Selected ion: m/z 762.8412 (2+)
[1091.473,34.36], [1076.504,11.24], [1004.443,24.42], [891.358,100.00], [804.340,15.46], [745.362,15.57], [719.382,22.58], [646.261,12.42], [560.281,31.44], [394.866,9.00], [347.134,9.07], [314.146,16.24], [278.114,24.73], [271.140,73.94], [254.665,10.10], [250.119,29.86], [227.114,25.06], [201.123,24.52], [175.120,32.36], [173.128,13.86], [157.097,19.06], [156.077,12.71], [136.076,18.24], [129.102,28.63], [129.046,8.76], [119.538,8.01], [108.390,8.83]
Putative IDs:
* GVNYSISSAC[+57.0215]ATSAH, probability 99%
Modifications: carbamidomethylation on C10; Chemical formula: C62H97N19O24S; Theoretical neutral mass: 1523.6675 Da; Mass error: +0.3 ppm; Neutral mass: 1523.668 Da; Specificity: one end was not made by the enzyme
Explained peaks: a2 at 129.102; imm. Y at 136.076; y1 at 156.077; b2 at 157.097; int. SI-CO at 173.128; int. SI at 201.123; y2 at 227.114; int. NY-CO at 250.119; b3 at 271.140; int. NY at 278.114; y3 at 314.146; y6 at 646.261; y8 at 804.340; y9 at 891.358; y10 at 1004.443; y11 at 1091.473

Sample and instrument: Source species: Pseudomonas aeruginosa BWHPSA046. The sample: strain: PAO1; material: total cell lysate; extract: streptavidin enrichment of desthiobiotin-clicked proteins. Protein cleavage by trypsin. Measurements were performed with Q Exactive Plus as the instrument. The software merged each recognised isotope cluster into one peak at charge 1.